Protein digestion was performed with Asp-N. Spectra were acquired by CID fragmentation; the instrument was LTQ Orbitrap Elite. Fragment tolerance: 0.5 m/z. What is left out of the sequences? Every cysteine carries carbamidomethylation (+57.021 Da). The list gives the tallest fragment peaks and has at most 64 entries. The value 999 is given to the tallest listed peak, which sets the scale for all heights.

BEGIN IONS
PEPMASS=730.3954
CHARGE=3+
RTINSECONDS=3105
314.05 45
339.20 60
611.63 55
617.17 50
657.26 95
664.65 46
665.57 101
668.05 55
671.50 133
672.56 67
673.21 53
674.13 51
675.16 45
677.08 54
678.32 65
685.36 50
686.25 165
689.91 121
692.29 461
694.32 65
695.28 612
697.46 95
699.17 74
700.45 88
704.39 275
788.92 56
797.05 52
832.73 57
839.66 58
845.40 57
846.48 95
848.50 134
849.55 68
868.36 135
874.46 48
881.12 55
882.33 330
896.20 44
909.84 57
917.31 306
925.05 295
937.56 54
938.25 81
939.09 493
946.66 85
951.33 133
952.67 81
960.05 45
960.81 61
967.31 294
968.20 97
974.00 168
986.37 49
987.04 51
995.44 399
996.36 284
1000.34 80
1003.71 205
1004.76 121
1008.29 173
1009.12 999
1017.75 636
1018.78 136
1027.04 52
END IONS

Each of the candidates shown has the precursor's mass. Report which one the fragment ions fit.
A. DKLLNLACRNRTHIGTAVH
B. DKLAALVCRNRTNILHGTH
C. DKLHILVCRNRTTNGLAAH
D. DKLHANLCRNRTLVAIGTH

Option D. b and y ions matched: 8 for A, 10 for B, 6 for C and 14 for D.

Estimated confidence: 99%
Fragment ions: 314.05 y3 | 339.20 b3-H2O | 689.91 b11 2+ | 692.29 y18 3+ | 797.05 b13 2+ | 846.48 b14 2+ | 848.50 y15 2+ | 882.33 b15 2+ | 917.31 y16 2+ | 967.31 b17 2+ | 974.00 y17 2+ | 1017.75 b18 2+